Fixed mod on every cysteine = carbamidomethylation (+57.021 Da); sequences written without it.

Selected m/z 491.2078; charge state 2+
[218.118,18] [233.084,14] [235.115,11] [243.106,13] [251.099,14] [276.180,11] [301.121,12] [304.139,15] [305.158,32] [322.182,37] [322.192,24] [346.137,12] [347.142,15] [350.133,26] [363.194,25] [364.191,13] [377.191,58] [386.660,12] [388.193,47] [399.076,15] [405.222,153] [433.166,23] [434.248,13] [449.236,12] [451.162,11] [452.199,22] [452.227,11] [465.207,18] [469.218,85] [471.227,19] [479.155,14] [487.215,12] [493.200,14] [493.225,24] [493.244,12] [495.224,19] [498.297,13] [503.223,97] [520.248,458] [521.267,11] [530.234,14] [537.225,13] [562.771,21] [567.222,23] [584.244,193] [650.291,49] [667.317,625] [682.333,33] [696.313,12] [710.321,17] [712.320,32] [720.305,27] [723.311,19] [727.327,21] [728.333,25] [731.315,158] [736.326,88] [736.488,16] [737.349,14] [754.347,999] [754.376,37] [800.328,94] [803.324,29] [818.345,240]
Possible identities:
1. YSFDM[+15.9949]FR: 0.99
Chemical formula: C45H60N10O13S
Precursor error: -5.2 ppm
Measured neutral mass: 980.401 Da
Order not fixed by the main ion series: F6-R7
Fragment ions:
m/z 251.099: b2
m/z 305.158: y2-NH3
m/z 322.192: y2
m/z 350.133: internal SFD
m/z 405.222: y3-CH4SO
m/z 452.199: y3-NH3
m/z 469.218: y3
m/z 520.248: y4-CH4SO
m/z 567.222: y4-NH3
m/z 584.244: y4
m/z 667.317: y5-CH4SO
m/z 731.315: y5
m/z 754.347: y6-CH4SO
m/z 800.328: y6-H2O
m/z 818.345: y6

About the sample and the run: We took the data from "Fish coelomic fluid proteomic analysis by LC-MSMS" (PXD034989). enzyme=trypsin. The peptides were measured on timsTOF Pro.